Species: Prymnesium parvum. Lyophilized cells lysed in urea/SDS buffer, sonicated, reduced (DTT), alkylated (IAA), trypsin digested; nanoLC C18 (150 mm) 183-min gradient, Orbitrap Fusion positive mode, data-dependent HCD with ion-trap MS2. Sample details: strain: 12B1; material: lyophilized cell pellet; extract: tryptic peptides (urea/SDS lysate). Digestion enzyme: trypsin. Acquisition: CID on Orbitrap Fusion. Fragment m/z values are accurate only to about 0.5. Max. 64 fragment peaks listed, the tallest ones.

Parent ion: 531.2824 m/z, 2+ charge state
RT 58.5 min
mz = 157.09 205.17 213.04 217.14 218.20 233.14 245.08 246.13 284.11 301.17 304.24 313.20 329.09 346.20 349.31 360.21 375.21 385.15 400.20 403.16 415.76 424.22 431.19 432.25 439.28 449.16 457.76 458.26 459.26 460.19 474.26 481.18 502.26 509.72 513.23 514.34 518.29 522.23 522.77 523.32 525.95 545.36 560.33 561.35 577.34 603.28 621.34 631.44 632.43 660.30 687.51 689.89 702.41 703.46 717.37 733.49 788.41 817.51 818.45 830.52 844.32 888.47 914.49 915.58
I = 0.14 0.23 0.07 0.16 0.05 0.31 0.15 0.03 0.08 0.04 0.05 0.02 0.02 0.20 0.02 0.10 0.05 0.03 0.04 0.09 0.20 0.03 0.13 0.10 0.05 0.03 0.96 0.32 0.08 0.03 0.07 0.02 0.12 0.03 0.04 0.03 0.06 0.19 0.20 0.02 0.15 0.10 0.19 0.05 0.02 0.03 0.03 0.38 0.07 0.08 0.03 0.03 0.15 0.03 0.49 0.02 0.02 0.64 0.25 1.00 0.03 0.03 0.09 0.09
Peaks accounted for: 218.20 = y2, 346.20 = y3, 459.26 = y4, 560.33 = y5, 631.44 = y6, 702.41 = y7, 817.51 = y8, 914.49 = y9, 457.76 = y9++, 245.08 = b2, 360.21 = b3, 431.19 = b4, 502.26 = b5, 603.28 = b6, 844.32 = b8, 915.58 = b9, 217.14 = a2, 403.16 = a4, 474.26 = a5, 522.23 = parent-H2O++, 460.19 = y4 iso1, 561.35 = y5 iso1, 632.43 = y6 iso1, 703.46 = y7 iso1, 818.45 = y8 iso1
Assignment: FPDAATLQAK, high
Modifications: none; Formula: C48H76N12O15; Monoisotopic mass: 1060.5553 Da; Precursor mass error: -4.8 ppm; Bond coverage: 9 of 9; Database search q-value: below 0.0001; From protein: Protein kinase domain-containing protein (AB1Y20_012103, A0AB34IQ98); Location: 31-40; Neutral mass: 1060.550 Da